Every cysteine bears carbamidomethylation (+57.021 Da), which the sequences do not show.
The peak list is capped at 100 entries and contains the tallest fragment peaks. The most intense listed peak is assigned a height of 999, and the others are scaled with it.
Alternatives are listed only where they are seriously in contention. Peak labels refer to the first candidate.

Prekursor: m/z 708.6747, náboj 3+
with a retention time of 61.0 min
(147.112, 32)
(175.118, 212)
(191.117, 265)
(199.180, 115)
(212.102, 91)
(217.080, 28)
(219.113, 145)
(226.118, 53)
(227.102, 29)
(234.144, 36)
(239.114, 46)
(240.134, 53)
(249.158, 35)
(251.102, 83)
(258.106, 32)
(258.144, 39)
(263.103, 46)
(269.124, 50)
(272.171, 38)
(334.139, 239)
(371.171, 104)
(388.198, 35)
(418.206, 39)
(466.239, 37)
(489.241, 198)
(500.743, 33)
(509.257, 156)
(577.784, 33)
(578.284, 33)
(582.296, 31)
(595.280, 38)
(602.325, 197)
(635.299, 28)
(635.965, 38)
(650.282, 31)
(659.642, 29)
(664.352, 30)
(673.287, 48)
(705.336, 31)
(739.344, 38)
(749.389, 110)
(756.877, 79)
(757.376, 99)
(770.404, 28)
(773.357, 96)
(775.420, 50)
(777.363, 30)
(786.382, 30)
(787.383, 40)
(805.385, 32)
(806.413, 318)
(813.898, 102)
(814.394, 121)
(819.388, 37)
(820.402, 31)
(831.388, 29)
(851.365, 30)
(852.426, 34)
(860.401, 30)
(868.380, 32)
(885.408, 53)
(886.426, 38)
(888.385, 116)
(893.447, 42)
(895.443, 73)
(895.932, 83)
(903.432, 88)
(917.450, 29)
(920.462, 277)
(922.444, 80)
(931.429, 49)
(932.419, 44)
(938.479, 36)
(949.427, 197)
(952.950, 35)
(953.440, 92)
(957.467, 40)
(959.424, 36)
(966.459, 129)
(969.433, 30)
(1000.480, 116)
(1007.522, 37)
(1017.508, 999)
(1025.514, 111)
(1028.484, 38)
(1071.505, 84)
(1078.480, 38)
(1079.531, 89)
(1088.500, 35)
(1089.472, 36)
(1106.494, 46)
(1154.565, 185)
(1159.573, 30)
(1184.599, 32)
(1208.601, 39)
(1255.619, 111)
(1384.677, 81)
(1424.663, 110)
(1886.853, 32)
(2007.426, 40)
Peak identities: 175.118 [y1]; 191.117 [a2]; 212.102 [int. PN]; 219.113 [b2]; 239.114 [int. TH]; 240.134 [int. KE-H2O]; 258.144 [int. KE]; 269.124 [int. PNG]; 334.139 [b3]; 418.206 [y3]; 489.241 [y4]; 500.743 [y9-NH3(2+)]; 509.257 [y9(2+)]; 577.784 [y10(2+)]; 578.284 [y10(2+)+i]; 602.325 [y5]; 650.282 [b11-H2O(2+)]; 739.344 [b6]; 749.389 [y6]; 756.877 [y13(2+)]; 757.376 [y13(2+)+i]; 805.385 [y14-NH3(2+)]; 806.413 [y7]; 813.898 [y14(2+)]; 814.394 [y14(2+)+i]; 851.365 [b7-NH3]; 868.380 [b7]; 886.426 [y15-H2O(2+)]; 895.443 [y15(2+)]; 903.432 [y8-NH3]; 920.462 [y8]; 952.950 [y16(2+)]; 969.433 [b8]; 1000.480 [y9-NH3]; 1017.508 [y9]; 1088.500 [b9-H2O]; 1089.472 [b9-NH3]; 1106.494 [b9]; 1154.565 [y10]; 1255.619 [y11]; 1384.677 [y12]; 1886.853 [y16-H2O]
Putative peptide: FADYNKETHPNGFLANER at M+1
Confidence in the match: very likely, 90%
Modified residues: none | Formula: C94H135N27O30 | Theoretical neutral mass: 2121.9868 Da | Share of listed intensity explained: 62% | Bonds covered: 15 of 17 | Neutral mass: 2123.002 Da (M+1 peak)

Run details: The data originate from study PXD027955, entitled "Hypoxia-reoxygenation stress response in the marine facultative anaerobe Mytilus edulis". Source organism: Mytilus edulis. Sample conditions: material: digestive gland mitochondria; extract: phosphoprotein enrichment; treatment: normoxic control. The peptides come from proteins digested with trypsin. Note that the instrument was Q Exactive.